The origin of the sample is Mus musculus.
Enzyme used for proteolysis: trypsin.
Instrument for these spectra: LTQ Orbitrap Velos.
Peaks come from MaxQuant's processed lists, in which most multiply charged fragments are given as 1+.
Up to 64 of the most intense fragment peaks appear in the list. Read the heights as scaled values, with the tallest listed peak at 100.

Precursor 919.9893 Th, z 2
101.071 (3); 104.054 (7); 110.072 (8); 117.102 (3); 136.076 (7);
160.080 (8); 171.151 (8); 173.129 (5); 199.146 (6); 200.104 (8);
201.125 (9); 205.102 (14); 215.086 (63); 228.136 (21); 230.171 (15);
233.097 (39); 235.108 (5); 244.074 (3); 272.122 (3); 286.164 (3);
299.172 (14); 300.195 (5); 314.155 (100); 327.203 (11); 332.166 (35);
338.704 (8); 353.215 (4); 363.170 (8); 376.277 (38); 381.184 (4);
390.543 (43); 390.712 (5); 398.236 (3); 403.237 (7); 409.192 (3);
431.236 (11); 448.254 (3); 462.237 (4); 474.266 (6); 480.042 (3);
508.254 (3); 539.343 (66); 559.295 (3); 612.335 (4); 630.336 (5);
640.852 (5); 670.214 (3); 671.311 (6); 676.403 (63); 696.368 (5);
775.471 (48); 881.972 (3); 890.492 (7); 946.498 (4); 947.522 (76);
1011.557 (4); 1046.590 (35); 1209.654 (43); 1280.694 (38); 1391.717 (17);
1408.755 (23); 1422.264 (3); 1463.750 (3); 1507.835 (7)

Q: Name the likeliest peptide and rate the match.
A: MTVVQAYVGDVHYK[TMT6plex]
Confidence: 99%
Could also be: none

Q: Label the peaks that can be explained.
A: 101.071: Q immonium; 104.054: M immonium; 110.072: H immonium; 136.076: Y immonium; 171.151: VV-28 internal; 173.129: TV-28 internal; 199.146: VV internal; 200.104: QA internal; 201.125: TV internal; 205.102: a2; 215.086: b2-18; 228.136: VQ internal; 230.171: cleaved tag; 233.097: b2; 235.108: AY internal; 299.172: VQA internal; 300.195: TVV internal; 314.155: b3-18; 327.203: VVQ internal; 332.166: b3; 363.170: QAY internal; 376.277: y1; 403.237: a4; 431.236: b4; 462.237: VQAY internal; 539.343: y2; 559.295: b5; 630.336: b6; 640.852: y9^2+; 676.403: y3; 696.368: y10-17^2+; 775.471: y4; 890.492: y5; 947.522: y6; 1046.590: y7; 1209.654: y8; 1280.694: y9; 1391.717: y10-17; 1408.755: y10; 1507.835: y11

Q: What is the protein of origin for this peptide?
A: Plasma membrane calcium-transporting ATPase 2 (Atp2b2, Q9R0K7), residues 464 to 477.

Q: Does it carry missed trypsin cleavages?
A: No missed sites.

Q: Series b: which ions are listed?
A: b2, b3, b4, b5 and b6.